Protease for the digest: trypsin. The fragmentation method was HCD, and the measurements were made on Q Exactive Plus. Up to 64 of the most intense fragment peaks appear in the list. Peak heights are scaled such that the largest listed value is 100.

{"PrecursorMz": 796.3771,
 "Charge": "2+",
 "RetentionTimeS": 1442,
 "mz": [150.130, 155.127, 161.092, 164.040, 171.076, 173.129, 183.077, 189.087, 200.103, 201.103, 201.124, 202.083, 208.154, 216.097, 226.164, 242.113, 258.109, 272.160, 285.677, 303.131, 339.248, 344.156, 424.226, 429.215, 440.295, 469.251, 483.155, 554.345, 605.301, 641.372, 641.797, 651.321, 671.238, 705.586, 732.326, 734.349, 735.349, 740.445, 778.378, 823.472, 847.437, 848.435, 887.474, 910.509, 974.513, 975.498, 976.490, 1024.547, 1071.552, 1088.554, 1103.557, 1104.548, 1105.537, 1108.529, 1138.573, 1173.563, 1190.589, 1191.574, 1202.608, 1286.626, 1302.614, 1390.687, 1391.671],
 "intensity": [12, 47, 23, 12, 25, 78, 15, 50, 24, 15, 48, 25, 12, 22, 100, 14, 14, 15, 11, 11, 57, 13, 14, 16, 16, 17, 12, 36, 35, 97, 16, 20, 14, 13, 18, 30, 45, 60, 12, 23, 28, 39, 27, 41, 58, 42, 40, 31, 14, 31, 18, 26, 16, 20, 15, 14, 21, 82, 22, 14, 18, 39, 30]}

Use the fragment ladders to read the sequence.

The precursor at m/z 796.3771, charge 2+, has a neutral mass of 1590.740 Da.

y series, C-terminal residue first, counted from water plus a proton (19.018):
y1 155.127: +136.109 = K(+8.01)
y2 226.164: +71.037 = A
y3 339.248: +113.084 = L/I
y4 440.295: +101.047 = T
y5 554.345: +114.050 = N
y6 641.372: +87.027 = S
y7 740.445: +99.073 = V
y8 887.474: +147.029 = M(+15.99)
y9 974.513: +87.039 = S
y10 1088.554: +114.041 = N
y11 1202.608: +114.054 = N
Going from the last y ion to the whole peptide (MH+): 389.14 = residues left unassigned

What the steps support is [389.14 Da]NNSM(+15.99)VSNTLAK(+8.01); they leave the rest open. I and L are not distinguished.

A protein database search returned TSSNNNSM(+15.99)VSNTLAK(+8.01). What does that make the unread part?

389.14: TSSN, 389.155 by calculation
Peptide mass: 1590.740 Da (calculated).

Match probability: 0.99
Interpreted peaks:
y1 155.13
a2 161.09
b2-H2O 171.08
b2 189.09
y2-H2O 208.15
y2 226.16
b3-H2O 258.11
int(SNT) 303.13
y3 339.25
y4 440.30
y5 554.35
y6 641.37
y7 740.45
y8 887.47
y9-CH4SO 910.51
y9 974.51
y10-CH4SO 1024.55
y10 1088.55
y11 1202.61